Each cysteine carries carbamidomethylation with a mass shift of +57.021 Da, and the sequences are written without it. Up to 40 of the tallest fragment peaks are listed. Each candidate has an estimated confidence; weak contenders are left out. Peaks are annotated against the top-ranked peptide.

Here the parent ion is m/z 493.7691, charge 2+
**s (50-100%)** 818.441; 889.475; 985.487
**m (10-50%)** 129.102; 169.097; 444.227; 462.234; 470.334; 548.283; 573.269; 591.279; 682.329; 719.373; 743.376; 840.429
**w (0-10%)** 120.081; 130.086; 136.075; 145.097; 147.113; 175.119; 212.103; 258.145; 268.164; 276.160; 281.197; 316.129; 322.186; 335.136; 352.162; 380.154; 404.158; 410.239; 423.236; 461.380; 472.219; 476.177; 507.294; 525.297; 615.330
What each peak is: {"y1": 147.113, "y2": 276.160, "y3": 462.234, "y4": 591.279, "y5": 719.373, "y6": 818.441, "y7": 889.475, "b2": 169.097, "b3": 268.164, "b5": 525.297, "b7": 840.429, "y1-H2O": 129.102, "y1-NH3": 130.086, "y2-H2O": 258.145, "y3-H2O": 444.227, "y4-H2O": 573.269, "b5-H2O": 507.294, "internal EW": 316.129}
Possible peptides:
#1 PAVKEWEK, 0.99
PTMs: none; Formula: C46H71N11O13; Calculated monoisotopic mass: 985.5233 Da; Error: +0.4 ppm; Explained intensity: 64%; Protein's organism: Chlamydomonas reinhardtii; Measured neutral mass: 985.524 Da; Peptide ends: one end was not made by the enzyme; Residues the ladder does not order: none

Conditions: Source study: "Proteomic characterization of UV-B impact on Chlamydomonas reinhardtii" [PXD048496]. Organism(s): Chlamydomonas reinhardtii. Protein cleavage by trypsin. The instrument used was Q Exactive HF.